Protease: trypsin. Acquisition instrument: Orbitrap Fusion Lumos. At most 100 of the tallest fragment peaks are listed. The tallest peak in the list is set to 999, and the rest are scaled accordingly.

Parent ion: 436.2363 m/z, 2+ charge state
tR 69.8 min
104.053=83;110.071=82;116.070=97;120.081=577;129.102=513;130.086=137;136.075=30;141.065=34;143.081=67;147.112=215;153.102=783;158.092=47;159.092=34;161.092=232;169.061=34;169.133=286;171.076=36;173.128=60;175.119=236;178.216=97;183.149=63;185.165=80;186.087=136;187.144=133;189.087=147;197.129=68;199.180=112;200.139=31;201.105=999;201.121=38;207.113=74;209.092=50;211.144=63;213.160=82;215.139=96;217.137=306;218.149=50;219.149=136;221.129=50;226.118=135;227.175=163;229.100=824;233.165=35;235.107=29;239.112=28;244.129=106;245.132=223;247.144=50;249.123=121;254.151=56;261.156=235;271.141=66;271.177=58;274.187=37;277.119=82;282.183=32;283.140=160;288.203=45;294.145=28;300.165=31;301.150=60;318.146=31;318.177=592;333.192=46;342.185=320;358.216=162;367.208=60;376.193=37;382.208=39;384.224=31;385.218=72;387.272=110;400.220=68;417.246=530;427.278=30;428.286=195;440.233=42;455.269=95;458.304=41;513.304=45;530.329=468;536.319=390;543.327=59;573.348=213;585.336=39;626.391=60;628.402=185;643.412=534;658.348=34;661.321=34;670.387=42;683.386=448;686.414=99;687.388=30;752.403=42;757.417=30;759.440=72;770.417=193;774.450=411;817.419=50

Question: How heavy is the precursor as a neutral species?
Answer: From (m/z − 1.00728) × 2 we get 870.458 Da.

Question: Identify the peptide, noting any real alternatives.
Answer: TSFTFLR
ID confidence: 0.99
Competing matches: nothing close

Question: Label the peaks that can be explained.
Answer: 175.119: y(1)+, 288.203: y(2)+, 536.319: y(4)+, 683.386: y(5)+, 770.417: y(6)+, 189.087: b(2)+, 158.092: y(1)-NH3+, 271.177: y(2)-NH3+, 333.192: y(5)-H2O++, 752.403: y(6)-H2O+, 171.076: b(2)-H2O+, 318.146: b(3)-H2O+, 161.092: a(2)+, 120.081: imm(F)

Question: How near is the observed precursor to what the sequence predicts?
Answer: A theoretical m/z of 436.2373 puts the error at -2.2 ppm.

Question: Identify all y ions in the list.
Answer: y1, y2, y4, y5 and y6.